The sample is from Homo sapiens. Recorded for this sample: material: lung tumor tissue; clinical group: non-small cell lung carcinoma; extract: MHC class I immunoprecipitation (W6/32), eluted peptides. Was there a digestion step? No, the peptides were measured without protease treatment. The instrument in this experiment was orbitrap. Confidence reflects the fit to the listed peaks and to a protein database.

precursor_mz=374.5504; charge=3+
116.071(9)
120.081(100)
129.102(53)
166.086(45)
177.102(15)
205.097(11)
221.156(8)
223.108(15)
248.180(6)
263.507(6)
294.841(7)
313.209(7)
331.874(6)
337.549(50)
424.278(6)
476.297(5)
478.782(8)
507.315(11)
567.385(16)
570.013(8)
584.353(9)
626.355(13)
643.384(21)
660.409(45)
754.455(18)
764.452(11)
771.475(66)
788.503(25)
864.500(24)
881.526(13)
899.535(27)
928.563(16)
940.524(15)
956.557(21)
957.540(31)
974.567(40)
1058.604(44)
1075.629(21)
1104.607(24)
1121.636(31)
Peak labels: 120.081 = Imm-F | 166.086 = y1+ | 205.097 = y2-H2O+ | 221.156 = b3++ | 223.108 = y2+ | 313.209 = b2+ | 424.278 = b3-NH3+ | 478.782 = b8++ | 626.355 = b5-NH3+ | 643.384 = b5+ | 754.455 = b6-NH3+ | 771.475 = b6+ | 881.526 = b7-H2O+ | 899.535 = b7+ | 928.563 = a8+ | 956.557 = b8+ | 1121.636 = precursor+
Candidates, best first:
1. RRKAMKQGF (almost certain, 99%)
PTMs: none; Mass error: +0.5 ppm; Matched intensity: 47%; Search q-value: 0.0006; From protein: Septin-9 (SEPTIN9, Q9UHD8); Organism: Homo sapiens; Observed mass: 1120.629 Da